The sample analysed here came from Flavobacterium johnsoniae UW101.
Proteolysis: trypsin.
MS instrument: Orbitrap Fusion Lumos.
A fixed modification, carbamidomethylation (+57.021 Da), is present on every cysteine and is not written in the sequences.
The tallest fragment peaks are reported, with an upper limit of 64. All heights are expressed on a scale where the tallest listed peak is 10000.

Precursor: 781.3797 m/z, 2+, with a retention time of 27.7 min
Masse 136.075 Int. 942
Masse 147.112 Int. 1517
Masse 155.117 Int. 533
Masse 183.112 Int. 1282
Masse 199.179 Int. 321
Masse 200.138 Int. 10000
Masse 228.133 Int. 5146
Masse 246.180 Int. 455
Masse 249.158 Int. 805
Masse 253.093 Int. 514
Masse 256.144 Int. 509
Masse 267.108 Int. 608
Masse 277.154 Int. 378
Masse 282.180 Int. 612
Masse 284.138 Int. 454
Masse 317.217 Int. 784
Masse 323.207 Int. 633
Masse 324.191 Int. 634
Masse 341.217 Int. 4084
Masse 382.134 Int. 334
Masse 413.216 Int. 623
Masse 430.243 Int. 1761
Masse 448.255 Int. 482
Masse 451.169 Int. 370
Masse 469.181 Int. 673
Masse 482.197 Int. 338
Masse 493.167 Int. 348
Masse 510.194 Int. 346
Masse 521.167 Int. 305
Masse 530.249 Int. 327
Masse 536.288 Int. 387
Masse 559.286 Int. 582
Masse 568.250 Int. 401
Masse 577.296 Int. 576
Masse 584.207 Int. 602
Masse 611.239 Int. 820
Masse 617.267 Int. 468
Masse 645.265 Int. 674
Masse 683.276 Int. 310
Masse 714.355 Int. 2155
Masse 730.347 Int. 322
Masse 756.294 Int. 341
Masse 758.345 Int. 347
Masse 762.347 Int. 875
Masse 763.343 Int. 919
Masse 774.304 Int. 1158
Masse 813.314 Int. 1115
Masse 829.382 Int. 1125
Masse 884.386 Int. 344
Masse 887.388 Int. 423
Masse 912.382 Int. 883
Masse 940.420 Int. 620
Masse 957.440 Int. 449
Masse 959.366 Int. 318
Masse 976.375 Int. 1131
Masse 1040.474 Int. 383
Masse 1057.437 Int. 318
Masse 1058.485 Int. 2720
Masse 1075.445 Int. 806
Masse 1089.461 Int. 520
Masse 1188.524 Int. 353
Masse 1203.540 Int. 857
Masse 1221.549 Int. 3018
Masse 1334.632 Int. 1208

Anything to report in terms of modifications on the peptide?
Yes, report oxidation on W10.

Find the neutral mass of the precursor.
It is 1560.745 Da, since (m/z − 1.00728) × 2 gives that value.

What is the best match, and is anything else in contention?
NLLYTQDHEW(ox)VK
Conf.: 0.90

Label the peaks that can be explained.
y1: 147.112
y2: 246.180
y3: 448.255
y4: 577.296
y5: 714.355
y6: 829.382
y7: 957.440
y8: 1058.485
y9: 1221.549
y10: 1334.632
b2: 228.133
b3: 341.217
y3-H2O: 430.243
y4-H2O: 559.286
y7-NH3: 940.420
y8-H2O: 1040.474
y9-H2O: 1203.540
b3-H2O: 323.207
b3-NH3: 324.191
a2: 200.138
internal LY-CO: 249.158
internal DH: 253.093
internal HE: 267.108
internal LY: 277.154
internal DHE: 382.134
internal HEW(ox)-H2O: 451.169
internal HEW(ox): 469.181
internal TQDH: 482.197
internal QDHE: 510.194
internal HEW(ox)V: 568.250
internal DHEW(ox): 584.207
imm(Y): 136.075